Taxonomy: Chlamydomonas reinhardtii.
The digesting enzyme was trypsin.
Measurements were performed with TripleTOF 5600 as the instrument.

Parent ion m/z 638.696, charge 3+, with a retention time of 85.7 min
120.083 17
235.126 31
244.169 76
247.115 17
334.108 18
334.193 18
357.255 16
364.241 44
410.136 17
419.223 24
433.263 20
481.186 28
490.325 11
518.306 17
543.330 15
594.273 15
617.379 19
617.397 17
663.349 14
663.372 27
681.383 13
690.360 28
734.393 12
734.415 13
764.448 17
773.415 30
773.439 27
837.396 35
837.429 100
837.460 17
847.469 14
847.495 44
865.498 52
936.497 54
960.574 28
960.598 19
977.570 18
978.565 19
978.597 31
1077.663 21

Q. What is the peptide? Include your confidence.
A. IAPHVVFTLVFM(+15.99)DALPK
ID confidence: 99%

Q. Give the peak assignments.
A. 120.083 is F immonium; 244.169 is y2; 334.108 is int. M(+15.99)DA; 334.193 is int. PHV; 357.255 is y3; 419.223 is y7^2; 433.263 is b8^2; 518.306 is b5; 543.330 is y5; 617.379 is b6; 681.383 is int. PHVVFT; 690.360 is y6; 764.448 is b7; 837.429 is y7; 847.495 is b8-H2O; 865.498 is b8; 936.497 is y8; 960.574 is b9-H2O; 978.565 is b9; 1077.663 is b10

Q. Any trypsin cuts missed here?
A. It has none.

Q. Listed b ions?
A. b5, b6, b7, b8, b9 and b10.

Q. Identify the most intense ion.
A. The ion y7 gives the peak at m/z 837.429; it corresponds to the last 7 residues (FMDALPK), charge 1+.